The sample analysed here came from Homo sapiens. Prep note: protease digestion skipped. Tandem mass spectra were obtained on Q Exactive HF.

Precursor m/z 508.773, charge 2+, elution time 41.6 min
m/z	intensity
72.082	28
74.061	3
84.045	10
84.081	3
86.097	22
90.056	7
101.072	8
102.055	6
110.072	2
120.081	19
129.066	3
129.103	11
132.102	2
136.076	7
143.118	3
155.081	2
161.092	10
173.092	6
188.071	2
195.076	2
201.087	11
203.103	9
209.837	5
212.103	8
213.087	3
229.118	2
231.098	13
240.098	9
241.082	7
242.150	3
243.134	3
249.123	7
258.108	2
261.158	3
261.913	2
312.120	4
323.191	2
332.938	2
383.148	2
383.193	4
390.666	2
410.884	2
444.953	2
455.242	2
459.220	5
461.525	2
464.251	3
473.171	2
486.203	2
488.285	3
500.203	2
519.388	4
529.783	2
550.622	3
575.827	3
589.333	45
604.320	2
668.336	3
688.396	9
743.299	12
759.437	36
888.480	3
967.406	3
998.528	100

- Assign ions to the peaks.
  - 72.08: immonium V
- 74.06: immonium T
- 84.05: immonium E-H2O
- 86.10: immonium L/I
- 90.06: y1
- 101.07: a1
- 102.06: immonium E
- 201.09: y2-H2O
- 240.10: b2-H2O
- 241.08: b2-NH3
- 258.11: b2
- 312.12: b3-NH3
- 455.24: b8-H2O++
- 464.25: b8++
- 488.29: y4
- 589.33: y5
- 668.34: b6-NH3
- 688.40: y6
- 759.44: y7
- 888.48: y8

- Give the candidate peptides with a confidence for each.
  QEAVTRLEA
Confidence in the match: 99%

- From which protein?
  Plectin (PLEC, Q15149), residues 1003 to 1011.